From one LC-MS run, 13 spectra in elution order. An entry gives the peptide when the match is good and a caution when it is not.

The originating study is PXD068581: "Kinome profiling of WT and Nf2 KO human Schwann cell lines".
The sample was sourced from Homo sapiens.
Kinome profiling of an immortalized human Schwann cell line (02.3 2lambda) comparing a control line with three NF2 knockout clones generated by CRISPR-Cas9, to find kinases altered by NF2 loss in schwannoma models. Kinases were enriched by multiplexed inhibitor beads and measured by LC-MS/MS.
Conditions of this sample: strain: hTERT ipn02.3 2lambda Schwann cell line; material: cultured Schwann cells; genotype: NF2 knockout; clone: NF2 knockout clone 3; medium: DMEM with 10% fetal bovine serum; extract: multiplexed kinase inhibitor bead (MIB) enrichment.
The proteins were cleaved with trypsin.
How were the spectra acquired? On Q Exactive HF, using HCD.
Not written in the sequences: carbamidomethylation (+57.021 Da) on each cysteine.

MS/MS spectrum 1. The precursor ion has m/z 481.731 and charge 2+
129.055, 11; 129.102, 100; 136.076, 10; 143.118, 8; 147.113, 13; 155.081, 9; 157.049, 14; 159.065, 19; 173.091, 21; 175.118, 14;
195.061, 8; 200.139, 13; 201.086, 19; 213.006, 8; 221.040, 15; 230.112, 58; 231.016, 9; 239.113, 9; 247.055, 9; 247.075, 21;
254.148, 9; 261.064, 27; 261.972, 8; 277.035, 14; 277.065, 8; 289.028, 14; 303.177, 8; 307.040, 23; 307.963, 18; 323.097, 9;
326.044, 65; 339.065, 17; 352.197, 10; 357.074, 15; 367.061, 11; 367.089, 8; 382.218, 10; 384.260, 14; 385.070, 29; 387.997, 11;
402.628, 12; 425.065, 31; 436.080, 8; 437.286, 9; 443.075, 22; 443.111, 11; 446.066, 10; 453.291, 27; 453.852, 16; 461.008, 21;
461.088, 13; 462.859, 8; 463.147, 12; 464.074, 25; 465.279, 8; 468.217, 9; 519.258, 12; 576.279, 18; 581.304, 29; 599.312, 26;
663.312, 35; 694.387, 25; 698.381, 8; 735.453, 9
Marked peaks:
m/z 147.113: y1
m/z 519.258: y5
m/z 576.279: y6
m/z 663.312: y7
m/z 201.086: b2
m/z 129.102: y1-H2O
m/z 599.312: y7-CH4SO
m/z 698.381: y8-CH4SO
m/z 173.091: a2
Matches:
#1 EAVSGPM[Oxidation]AGK (80%)

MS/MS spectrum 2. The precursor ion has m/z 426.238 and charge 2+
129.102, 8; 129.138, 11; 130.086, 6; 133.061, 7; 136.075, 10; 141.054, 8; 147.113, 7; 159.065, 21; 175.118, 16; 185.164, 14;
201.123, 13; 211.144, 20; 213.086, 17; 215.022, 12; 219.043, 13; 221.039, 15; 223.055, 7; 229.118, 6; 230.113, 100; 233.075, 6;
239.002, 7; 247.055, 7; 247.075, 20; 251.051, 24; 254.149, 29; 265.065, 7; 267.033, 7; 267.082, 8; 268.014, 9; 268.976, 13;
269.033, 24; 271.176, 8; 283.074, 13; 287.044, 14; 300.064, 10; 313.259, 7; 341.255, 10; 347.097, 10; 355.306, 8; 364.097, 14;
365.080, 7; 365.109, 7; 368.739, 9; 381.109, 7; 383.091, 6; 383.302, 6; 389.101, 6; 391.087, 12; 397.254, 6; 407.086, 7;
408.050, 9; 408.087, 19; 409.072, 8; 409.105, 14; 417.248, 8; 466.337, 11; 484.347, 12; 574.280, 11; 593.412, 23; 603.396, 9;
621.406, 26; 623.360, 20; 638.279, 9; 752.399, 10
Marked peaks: none made
Matches: no confident match

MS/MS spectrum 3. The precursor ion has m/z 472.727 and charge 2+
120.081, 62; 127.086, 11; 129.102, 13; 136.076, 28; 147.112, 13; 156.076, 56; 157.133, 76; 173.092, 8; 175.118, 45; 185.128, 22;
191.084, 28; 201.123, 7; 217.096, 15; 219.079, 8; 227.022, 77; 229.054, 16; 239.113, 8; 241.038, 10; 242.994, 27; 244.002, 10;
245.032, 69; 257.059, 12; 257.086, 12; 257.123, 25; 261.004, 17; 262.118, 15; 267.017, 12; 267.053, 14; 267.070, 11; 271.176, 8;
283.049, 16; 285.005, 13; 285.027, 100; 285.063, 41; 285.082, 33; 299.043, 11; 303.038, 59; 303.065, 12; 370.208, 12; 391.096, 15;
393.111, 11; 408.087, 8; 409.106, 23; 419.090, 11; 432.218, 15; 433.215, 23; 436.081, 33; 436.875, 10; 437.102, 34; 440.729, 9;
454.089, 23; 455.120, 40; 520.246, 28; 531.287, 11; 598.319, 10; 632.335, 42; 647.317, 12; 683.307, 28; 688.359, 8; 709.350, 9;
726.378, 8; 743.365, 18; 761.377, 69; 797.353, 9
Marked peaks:
m/z 156.076: y1
m/z 257.123: y2
m/z 370.208: y3
m/z 598.319: y5
m/z 726.378: y6
m/z 219.079: b2
m/z 239.113: y2-H2O
m/z 709.350: y6-NH3
m/z 191.084: a2
m/z 440.729: prec-CH4SO++
Matches:
#1 M[Oxidation]AQEVLTH (80%)

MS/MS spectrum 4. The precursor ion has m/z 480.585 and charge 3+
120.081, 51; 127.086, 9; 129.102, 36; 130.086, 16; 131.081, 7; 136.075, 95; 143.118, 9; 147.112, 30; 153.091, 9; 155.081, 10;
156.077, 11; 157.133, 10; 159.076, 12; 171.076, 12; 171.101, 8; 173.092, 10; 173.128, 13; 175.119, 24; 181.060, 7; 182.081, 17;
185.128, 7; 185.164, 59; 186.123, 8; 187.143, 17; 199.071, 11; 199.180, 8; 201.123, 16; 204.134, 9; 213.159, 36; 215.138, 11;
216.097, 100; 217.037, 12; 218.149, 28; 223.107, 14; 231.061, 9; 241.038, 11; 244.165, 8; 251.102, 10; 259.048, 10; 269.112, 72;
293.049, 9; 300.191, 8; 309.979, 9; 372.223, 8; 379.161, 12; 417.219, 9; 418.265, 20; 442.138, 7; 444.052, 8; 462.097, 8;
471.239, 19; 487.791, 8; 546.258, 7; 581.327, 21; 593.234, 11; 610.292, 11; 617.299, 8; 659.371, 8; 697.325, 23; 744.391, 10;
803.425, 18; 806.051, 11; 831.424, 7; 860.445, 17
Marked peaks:
m/z 147.112: y1
m/z 204.134: y2
m/z 372.223: y4
m/z 803.425: b8
m/z 129.102: y1-H2O
m/z 130.086: y1-NH3
m/z 186.123: y2-H2O
m/z 171.076: b2-H2O
m/z 610.292: b12-NH3++
Matches:
#1 STLETITGQHPAGK (60%)

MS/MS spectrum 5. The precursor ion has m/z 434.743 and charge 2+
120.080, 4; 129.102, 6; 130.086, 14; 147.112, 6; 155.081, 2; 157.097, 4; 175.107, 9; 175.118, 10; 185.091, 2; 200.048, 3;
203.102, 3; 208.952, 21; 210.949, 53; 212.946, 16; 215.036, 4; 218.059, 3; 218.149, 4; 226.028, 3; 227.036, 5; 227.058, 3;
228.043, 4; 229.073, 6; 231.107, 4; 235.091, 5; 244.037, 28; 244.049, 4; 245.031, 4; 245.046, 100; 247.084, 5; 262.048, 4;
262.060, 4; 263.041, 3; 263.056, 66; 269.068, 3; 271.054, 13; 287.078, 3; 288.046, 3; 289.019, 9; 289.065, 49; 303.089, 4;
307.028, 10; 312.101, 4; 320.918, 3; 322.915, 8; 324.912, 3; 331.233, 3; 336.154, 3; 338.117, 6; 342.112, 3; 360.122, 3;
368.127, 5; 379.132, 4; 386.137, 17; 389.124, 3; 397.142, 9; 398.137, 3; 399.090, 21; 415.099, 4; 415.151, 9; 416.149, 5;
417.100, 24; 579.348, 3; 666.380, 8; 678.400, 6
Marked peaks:
m/z 147.112: y1
m/z 218.149: y2
m/z 331.233: y3
m/z 579.348: y5
m/z 666.380: y6
m/z 203.102: b2
m/z 129.102: y1-H2O
m/z 130.086: y1-NH3
m/z 185.091: b2-H2O
m/z 175.107: a2
m/z 120.080: immonium F
Matches:
#1 TTSFTLAK (75%)

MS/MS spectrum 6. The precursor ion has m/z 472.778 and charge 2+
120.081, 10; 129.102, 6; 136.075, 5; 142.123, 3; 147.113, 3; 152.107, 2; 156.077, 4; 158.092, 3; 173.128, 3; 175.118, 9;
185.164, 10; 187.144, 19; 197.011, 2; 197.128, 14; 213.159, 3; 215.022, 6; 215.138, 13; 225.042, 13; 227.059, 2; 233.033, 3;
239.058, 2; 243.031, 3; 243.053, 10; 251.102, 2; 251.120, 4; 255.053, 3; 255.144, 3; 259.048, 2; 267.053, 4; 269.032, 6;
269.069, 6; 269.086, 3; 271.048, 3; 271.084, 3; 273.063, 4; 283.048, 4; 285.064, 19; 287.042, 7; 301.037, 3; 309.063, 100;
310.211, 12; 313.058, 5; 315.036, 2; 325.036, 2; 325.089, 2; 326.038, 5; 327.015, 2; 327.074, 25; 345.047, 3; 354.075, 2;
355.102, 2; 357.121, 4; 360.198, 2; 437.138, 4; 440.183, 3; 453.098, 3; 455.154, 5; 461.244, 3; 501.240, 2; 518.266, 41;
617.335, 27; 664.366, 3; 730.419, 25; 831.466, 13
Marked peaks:
m/z 175.118: y1
m/z 360.198: y3
m/z 461.244: y4
m/z 518.266: y5
m/z 617.335: y6
m/z 730.419: y7
m/z 831.466: y8
m/z 215.138: b2
m/z 158.092: y1-NH3
m/z 501.240: y5-NH3
m/z 251.120: y5-NH3++
m/z 197.128: b2-H2O
m/z 310.211: b3-H2O
m/z 187.144: a2
Matches:
#1 ITLVGTQGR (99%)
Modifications: none | Elemental formula: C40H73N13O13 | Source protein: Discoidin domain-containing receptor 2 (DDR2, Q16832) | Location: 97-105 | Species: Homo sapiens | Residues the ladder does not order: Q7-G8

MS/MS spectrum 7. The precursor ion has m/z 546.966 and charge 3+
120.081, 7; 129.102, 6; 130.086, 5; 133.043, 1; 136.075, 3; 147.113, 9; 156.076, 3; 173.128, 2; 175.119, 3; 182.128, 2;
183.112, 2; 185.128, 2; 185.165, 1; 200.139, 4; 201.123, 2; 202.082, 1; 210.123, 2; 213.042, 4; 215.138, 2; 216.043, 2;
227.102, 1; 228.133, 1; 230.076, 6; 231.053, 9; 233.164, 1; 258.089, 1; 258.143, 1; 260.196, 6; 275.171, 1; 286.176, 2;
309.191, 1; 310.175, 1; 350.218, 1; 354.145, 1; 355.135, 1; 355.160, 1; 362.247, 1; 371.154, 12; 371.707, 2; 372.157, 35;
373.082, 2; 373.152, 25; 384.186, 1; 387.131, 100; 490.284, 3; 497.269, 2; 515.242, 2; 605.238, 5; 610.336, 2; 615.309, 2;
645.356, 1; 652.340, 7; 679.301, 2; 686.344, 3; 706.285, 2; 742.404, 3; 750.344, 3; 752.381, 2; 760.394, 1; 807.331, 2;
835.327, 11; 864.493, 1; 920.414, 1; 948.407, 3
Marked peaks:
m/z 147.113: y1
m/z 275.171: y2
m/z 645.356: y5
m/z 742.404: y6
m/z 371.707: y6++
m/z 350.218: b3
m/z 610.336: b5
m/z 129.102: y1-H2O
m/z 130.086: y1-NH3
m/z 258.143: y2-NH3
m/z 185.165: a2
Matches:
#1 IVHLM[Oxidation]LSSPEQIQK (85%)
Modifications: oxidation on M5 | Elemental formula: C72H123N19O22S | Source protein: Exportin-2 (CSE1L, P55060) | Location: 96-109 | Species: Homo sapiens | Residues the ladder does not order: I1-H3, L4-M5, L6-S8, E10-I12

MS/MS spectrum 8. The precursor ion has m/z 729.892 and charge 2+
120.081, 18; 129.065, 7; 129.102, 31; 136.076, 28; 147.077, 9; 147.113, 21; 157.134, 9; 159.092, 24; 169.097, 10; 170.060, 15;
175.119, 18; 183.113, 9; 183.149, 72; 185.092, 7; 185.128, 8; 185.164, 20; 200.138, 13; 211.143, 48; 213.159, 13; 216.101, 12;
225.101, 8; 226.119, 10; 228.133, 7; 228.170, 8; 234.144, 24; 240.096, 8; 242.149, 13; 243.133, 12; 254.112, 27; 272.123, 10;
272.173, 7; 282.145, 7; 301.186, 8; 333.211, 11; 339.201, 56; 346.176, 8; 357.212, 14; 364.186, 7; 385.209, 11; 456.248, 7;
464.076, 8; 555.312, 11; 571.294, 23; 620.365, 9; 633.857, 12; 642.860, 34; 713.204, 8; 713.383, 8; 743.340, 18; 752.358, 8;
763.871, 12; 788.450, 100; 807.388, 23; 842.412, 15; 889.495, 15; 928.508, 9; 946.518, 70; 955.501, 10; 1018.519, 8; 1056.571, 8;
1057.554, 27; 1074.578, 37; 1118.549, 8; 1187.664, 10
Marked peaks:
m/z 147.113: y1
m/z 234.144: y2
m/z 333.211: y3
m/z 620.365: y6
m/z 788.450: y8
m/z 889.495: y9
m/z 946.518: y10
m/z 1074.578: y11
m/z 1187.664: y12
m/z 642.860: y13++
m/z 272.123: b3
m/z 385.209: b4
m/z 129.102: y1-H2O
m/z 928.508: y10-H2O
m/z 1056.571: y11-H2O
m/z 1057.554: y11-NH3
m/z 633.857: y13-H2O++
m/z 254.112: b3-H2O
m/z 147.077: a2
m/z 357.212: a4
m/z 339.201: internal PLQ
m/z 456.248: internal PASSL
m/z 555.312: internal PASSLV
Matches:
#1 SSPLQGTPASSLVSK (99%)
Modifications: none | Elemental formula: C62H107N17O23 | Source protein: cGMP-inhibited 3',5'-cyclic phosphodiesterase 3A (PDE3A, Q14432) | Location: 527-541 | Species: Homo sapiens | Residues the ladder does not order: P8-A9, S10-L12

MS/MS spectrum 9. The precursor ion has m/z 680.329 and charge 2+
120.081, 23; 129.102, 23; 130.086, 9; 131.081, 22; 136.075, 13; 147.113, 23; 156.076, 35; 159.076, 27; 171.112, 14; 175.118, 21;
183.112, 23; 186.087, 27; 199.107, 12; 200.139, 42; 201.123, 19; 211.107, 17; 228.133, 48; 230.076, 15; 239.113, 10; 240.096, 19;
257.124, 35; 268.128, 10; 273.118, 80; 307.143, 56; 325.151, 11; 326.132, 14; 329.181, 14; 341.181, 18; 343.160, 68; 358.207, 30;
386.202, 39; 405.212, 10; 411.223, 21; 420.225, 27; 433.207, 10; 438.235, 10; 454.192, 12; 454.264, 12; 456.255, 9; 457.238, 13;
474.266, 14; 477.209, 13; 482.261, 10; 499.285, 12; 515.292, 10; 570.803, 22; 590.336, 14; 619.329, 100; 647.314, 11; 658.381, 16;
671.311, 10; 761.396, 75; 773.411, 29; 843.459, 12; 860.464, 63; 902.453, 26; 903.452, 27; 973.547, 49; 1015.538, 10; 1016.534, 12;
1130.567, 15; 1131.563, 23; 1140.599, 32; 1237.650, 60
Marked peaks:
m/z 156.076: y1
m/z 477.209: y4
m/z 647.314: y6
m/z 454.192: b4-NH3
m/z 136.075: immonium Y
Matches:
#1 QNLDELGIGTYH (35%)

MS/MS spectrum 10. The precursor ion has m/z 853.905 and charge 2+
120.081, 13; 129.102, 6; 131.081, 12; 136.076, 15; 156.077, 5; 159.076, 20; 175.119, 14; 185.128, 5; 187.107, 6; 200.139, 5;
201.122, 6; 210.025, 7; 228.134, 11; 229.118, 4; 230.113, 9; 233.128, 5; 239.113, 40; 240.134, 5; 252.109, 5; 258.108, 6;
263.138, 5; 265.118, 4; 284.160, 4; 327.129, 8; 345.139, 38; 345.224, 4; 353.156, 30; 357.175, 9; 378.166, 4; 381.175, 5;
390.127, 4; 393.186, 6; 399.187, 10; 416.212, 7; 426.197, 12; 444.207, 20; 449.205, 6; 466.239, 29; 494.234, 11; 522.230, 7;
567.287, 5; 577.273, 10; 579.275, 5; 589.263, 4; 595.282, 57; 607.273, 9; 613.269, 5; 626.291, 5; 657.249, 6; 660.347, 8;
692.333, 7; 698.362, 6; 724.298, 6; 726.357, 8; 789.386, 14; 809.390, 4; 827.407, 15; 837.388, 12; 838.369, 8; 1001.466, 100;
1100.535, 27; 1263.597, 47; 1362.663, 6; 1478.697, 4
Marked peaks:
m/z 175.119: y1
m/z 345.224: y3
m/z 660.347: y5
m/z 789.386: y6
m/z 1001.466: y8
m/z 1100.535: y9
m/z 1263.597: y10
m/z 1362.663: y11
m/z 159.076: b2
m/z 230.113: b3
m/z 345.139: b4
m/z 444.207: b5
m/z 607.273: b6
m/z 327.129: b4-H2O
m/z 426.197: b5-H2O
m/z 589.263: b6-H2O
m/z 131.081: a2
m/z 416.212: a5
m/z 579.275: a6
m/z 201.122: internal EV-CO
m/z 229.118: internal EV
m/z 258.108: internal AAD
m/z 263.138: internal VY
m/z 357.175: internal AADV
m/z 378.166: internal DVY
m/z 449.205: internal ADVY
m/z 657.249: internal PDEWE
m/z 136.076: immonium Y
Matches:
#1 SAADVYVPDEWEVAR (99%)
Modifications: none | Elemental formula: C76H111N19O26 | Source protein: Insulin-like growth factor 1 receptor (IGF1R, P08069) | Location: 982-996 | Species: Homo sapiens | Residues the ladder does not order: S1-A2, P8-D9, W11-E12, V13-A14

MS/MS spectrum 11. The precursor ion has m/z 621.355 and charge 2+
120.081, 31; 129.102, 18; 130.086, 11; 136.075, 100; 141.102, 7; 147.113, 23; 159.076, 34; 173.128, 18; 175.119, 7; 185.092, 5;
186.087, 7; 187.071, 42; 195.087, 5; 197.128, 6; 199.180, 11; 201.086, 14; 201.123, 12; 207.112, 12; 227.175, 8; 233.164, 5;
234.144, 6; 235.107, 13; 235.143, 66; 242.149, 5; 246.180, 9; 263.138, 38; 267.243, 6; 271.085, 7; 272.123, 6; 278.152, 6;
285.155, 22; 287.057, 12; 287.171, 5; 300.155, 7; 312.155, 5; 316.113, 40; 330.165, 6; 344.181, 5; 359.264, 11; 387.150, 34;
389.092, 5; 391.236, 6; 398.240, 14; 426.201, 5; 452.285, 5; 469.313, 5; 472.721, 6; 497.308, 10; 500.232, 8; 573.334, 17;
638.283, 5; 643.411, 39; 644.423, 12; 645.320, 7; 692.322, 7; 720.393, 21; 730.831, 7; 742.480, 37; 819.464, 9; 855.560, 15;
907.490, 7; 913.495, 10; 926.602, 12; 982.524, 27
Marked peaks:
m/z 147.113: y1
m/z 246.180: y2
m/z 359.264: y3
m/z 643.411: y6
m/z 742.480: y7
m/z 855.560: y8
m/z 926.602: y9
m/z 187.071: b2
m/z 316.113: b3
m/z 387.150: b4
m/z 500.232: b5
m/z 129.102: y1-H2O
m/z 130.086: y1-NH3
m/z 159.076: a2
m/z 272.123: internal AEA
m/z 285.155: internal VGQ
m/z 398.240: internal LVGQ
Matches:
#1 DAEALVGQVLVK (99%)
Modifications: none | Elemental formula: C55H96N14O18 | Source protein: Conserved oligomeric Golgi complex subunit 2 (COG2, Q14746) | Location: 242-253 | Species: Homo sapiens | Residues the ladder does not order: D1-A2, G7-V9

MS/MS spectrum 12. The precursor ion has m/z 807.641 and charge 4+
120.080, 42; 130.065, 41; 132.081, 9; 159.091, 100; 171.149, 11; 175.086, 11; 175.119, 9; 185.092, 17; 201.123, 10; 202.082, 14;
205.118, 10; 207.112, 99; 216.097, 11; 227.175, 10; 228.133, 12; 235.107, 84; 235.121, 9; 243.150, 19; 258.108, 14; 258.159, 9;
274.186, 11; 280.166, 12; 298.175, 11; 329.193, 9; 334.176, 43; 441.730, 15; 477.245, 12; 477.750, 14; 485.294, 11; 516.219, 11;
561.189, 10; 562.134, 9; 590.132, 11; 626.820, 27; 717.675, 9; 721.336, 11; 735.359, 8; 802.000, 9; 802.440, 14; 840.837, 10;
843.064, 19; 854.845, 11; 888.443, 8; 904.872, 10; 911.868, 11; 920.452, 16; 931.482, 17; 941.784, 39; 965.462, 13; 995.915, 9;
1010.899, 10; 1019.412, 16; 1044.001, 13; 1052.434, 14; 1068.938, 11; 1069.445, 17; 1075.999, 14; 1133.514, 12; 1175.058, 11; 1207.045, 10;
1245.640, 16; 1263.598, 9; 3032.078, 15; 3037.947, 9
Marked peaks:
m/z 175.119: y1
m/z 329.193: y3
m/z 485.294: y4
m/z 243.150: y4++
m/z 441.730: y9++
m/z 477.245: y10++
m/z 626.820: y13++
m/z 1075.999: y21++
m/z 717.675: y21+++
m/z 1133.514: y22++
m/z 1207.045: y23++
m/z 1263.598: y24++
m/z 941.784: y27+++
m/z 965.462: y28+++
m/z 235.107: b2
m/z 334.176: b3
m/z 1044.001: y21-CH4SO++
m/z 207.112: a2
m/z 185.092: internal PS
m/z 201.123: internal SI
m/z 227.175: internal IL
m/z 280.166: internal PSI-H2O
m/z 298.175: internal PSI
m/z 120.080: immonium F
m/z 477.750: y10++ M+1
Matches:
#1 SFVAPSILFDHNNAVM[Oxidation]TDGLEAPGAGDRPGR (90%)
Modifications: oxidation on M16 | Elemental formula: C139H215N41O46S | Source protein: Ribosomal protein S6 kinase alpha-4 (RPS6KA4, O75676) | Location: 360-390 | Species: Homo sapiens | Residues the ladder does not order: S1-F2, P5-I7, H11-D18, G19-E21, P23-D27, P29-G30

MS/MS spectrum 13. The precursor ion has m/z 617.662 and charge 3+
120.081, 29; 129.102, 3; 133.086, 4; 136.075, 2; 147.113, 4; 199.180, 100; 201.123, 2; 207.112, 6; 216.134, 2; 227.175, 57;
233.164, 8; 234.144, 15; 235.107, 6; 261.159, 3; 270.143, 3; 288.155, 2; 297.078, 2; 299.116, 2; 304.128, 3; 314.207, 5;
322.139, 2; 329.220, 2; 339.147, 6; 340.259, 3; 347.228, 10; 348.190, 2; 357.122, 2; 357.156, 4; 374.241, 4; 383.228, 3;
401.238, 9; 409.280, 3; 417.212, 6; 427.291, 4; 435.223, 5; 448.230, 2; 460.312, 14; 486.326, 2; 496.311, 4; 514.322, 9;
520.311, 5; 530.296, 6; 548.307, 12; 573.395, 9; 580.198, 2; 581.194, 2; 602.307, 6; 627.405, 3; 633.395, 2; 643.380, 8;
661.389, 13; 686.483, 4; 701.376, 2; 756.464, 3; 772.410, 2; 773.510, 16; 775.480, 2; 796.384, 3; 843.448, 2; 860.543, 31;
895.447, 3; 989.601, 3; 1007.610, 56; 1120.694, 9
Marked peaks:
m/z 448.230: y3
m/z 602.307: y5
m/z 701.376: y6
m/z 772.410: y7
m/z 843.448: y8
m/z 796.384: b9
m/z 895.447: b10
Matches:
#1 APGAEAAVEVLAAVGPCLR (70%)